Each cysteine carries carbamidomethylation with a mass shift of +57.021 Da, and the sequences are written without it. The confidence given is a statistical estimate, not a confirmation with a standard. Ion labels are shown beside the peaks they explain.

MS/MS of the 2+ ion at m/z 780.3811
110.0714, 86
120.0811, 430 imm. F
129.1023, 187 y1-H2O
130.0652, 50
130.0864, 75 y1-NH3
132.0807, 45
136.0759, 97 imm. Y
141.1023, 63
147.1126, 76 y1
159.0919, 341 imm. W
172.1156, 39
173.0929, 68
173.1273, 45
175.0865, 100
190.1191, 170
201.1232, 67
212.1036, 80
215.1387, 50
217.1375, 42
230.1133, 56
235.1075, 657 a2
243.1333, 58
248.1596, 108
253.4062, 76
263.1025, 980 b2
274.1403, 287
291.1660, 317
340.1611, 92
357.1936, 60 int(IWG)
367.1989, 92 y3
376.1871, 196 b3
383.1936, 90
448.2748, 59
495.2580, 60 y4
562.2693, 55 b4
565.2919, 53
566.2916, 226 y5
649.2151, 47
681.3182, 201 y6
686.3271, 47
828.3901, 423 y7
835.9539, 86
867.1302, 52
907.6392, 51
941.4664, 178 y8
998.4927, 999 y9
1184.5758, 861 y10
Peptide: DFIWGLFDAQGYK
ID confidence: very high
Molecular formula: C76H102N16O20
Precursor error: +1.3 ppm
Matched intensity: 72%
Bond coverage: 10 of 12
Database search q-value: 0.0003
Neutral mass: 1558.748 Da
Order taken from the database: D1-F2, G11-Y12

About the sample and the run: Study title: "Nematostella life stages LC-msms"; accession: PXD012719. The sample was prepared from Nematostella vectensis. The proteins were cleaved with trypsin. The mass spectrometer was Q Exactive. Fragment peaks have been charge-reduced to 1+ wherever their charge could be determined.